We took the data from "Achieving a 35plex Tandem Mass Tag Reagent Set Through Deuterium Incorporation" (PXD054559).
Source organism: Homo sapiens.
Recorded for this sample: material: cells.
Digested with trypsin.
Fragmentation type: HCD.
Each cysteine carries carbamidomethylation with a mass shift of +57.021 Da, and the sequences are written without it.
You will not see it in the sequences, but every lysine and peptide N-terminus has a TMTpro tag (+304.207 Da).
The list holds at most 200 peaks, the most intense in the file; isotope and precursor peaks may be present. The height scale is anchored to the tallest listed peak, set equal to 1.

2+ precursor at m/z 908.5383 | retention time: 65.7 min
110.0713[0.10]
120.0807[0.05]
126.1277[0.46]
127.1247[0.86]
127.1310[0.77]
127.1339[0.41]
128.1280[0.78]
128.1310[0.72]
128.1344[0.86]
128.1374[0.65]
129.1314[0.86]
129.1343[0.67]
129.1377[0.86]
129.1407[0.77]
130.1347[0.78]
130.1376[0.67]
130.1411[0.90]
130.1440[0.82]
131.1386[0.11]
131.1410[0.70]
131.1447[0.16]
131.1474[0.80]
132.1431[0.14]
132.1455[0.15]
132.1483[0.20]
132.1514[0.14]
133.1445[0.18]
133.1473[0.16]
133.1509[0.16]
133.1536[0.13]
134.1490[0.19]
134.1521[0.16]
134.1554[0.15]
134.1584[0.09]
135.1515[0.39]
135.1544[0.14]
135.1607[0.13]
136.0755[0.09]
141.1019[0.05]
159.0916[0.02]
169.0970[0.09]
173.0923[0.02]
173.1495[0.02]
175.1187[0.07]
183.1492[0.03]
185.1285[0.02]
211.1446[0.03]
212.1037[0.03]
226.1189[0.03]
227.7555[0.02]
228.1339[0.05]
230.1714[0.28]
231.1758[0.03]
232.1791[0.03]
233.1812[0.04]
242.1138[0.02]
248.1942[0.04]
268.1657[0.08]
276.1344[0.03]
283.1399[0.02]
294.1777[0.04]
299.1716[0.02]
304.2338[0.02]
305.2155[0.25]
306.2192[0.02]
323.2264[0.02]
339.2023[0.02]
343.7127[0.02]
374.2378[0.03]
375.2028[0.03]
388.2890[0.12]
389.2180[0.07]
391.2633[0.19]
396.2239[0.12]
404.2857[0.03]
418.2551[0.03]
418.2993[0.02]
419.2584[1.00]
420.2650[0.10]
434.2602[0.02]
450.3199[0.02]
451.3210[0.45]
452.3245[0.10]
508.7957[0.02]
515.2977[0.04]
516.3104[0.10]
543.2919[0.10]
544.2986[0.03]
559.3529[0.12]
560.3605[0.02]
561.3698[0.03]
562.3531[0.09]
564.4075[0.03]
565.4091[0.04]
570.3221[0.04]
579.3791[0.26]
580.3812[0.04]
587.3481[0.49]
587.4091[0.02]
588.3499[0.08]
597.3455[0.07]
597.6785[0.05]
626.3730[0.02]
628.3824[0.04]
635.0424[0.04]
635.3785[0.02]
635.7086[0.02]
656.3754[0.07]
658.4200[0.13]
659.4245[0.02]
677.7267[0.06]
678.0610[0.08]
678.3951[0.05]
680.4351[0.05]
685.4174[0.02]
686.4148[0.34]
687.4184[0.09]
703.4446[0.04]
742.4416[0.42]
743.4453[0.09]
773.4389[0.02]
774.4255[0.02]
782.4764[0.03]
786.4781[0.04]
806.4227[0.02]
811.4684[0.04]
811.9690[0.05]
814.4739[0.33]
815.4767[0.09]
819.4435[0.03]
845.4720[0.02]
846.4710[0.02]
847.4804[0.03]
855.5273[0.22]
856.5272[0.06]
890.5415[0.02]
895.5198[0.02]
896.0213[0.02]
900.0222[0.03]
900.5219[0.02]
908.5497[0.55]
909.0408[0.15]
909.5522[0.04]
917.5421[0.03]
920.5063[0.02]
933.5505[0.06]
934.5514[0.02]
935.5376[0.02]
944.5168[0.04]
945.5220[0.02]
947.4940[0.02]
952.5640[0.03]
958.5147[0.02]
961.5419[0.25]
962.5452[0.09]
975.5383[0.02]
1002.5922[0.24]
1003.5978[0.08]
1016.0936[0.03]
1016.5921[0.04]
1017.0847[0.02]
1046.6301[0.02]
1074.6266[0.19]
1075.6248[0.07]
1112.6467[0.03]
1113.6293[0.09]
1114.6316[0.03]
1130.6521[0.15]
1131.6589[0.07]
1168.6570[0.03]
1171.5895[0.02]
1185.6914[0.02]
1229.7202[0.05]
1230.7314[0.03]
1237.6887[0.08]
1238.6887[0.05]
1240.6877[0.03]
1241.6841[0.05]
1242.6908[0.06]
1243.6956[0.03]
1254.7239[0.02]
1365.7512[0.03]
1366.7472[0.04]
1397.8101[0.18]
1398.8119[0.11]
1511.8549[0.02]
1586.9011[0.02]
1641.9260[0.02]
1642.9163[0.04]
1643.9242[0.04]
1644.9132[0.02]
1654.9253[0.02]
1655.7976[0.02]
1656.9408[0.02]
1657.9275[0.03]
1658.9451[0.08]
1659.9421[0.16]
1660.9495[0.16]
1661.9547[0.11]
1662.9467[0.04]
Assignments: y1 +K (451.32), y2 +Q (579.38), y3 +Y (742.44), y4 +L (855.53), y5 +F (1002.59), y6 +Q (1130.65), y7 +V (1229.72), y9 +PA (1397.81), b1 +N (419.26), b2 +P (516.31), b3 +A (587.35), b4 +V (686.41), b5 +Q (814.47), b6 +F (961.54), b7 +L (1074.63), b8 +Y (1237.69), b9 +Q (1365.75), y2-H2O (561.37), y2-NH3 (562.35), y6-NH3 (1113.63), b3-NH3 (570.32), b6-NH3 (944.52), a1 (391.26), a3 (559.35), a4 (658.42), a5 (786.48), a6 (933.55), a7 (1046.63), precursor-NH3^2+ (900.02), internal PA-CO (141.10), internal PA (169.10), internal VQ (228.13), internal PAV (268.17), internal QF (276.13), internal AVQ (299.17), internal VQF (375.20), internal QFL (389.22), internal PAVQ (396.22), internal PAVQF (543.29), internal PAVQFL (656.38), imm F (120.08), imm Y (136.08), tag ion (305.22), reporter ion (126.13), reporter ion (127.12), reporter ion (127.13), reporter ion (127.13), reporter ion (128.13), reporter ion (128.13), reporter ion (128.13), reporter ion (128.14), reporter ion (129.13), reporter ion (129.13), reporter ion (129.14), reporter ion (129.14), reporter ion (130.13), reporter ion (130.14), reporter ion (130.14), reporter ion (130.14), reporter ion (131.14), reporter ion (131.14), reporter ion (131.14), reporter ion (131.15), reporter ion (132.14), reporter ion (132.15), reporter ion (132.15), reporter ion (132.15), reporter ion (133.14), reporter ion (133.15), reporter ion (133.15), reporter ion (133.15), reporter ion (134.15), reporter ion (134.15), reporter ion (134.16), reporter ion (134.16), reporter ion (135.15), reporter ion (135.15), reporter ion (135.16), tag ion isotope (306.22), b1 isotope (420.27), y1 isotope (452.32), internal PAVQF isotope (544.30), a3 isotope (560.36), y2 isotope (580.38), b3 isotope (588.35), a4 isotope (659.42), b4 isotope (687.42), y3 isotope (743.45), b5 isotope (815.48), y4 isotope (856.53), precursor-NH3^2+ isotope (900.52), a6 isotope (934.55), b6-NH3 isotope (945.52), b6 isotope (962.55), y5 isotope (1003.60), b7 isotope (1075.62), y6-NH3 isotope (1114.63), y6 isotope (1131.66), y7 isotope (1230.73), b8 isotope (1238.69), b9 isotope (1366.75), y9 isotope (1398.81)
Proposed peptides: {"NPAVQFLYQK": 0.99}
Elemental formula: C73[13C]14H136N16[15N]4O21
Calculated mass: 1815.0540 Da
Precursor neutral mass: 1815.062 Da